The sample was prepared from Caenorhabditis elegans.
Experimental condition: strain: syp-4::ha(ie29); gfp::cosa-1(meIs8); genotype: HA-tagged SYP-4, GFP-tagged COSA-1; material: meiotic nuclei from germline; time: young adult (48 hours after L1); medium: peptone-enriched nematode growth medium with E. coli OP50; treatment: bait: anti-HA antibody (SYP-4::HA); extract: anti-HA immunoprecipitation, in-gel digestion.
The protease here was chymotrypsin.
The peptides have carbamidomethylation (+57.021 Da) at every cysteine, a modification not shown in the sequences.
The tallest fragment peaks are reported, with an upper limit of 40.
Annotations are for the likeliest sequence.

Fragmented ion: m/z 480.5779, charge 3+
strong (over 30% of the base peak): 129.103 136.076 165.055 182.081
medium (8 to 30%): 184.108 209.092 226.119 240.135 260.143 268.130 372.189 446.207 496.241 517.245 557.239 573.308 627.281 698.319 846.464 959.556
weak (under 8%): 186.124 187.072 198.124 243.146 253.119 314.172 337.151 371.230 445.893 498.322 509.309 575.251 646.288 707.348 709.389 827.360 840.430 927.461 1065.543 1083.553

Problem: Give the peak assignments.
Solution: {"Y immonium": 136.08, "y(1)": 182.08, "b(2)-NH3": 226.12, "b(2)": 243.15, "y(2)": 253.12, "internal LEA": 314.17, "internal EKL": 371.23, "b(3)": 372.19, "internal AMKD": 446.21, "y(4)": 496.24, "y(5)": 627.28, "y(6)": 698.32, "y(7)": 827.36, "b(8)-NH3": 927.46}

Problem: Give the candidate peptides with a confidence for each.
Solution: NKEKLEAMKDAY
Est. probability: 99%

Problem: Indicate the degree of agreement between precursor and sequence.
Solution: Against the calculated m/z of 480.5781, the error is -0.5 ppm.

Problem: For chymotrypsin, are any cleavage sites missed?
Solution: 1: after L5.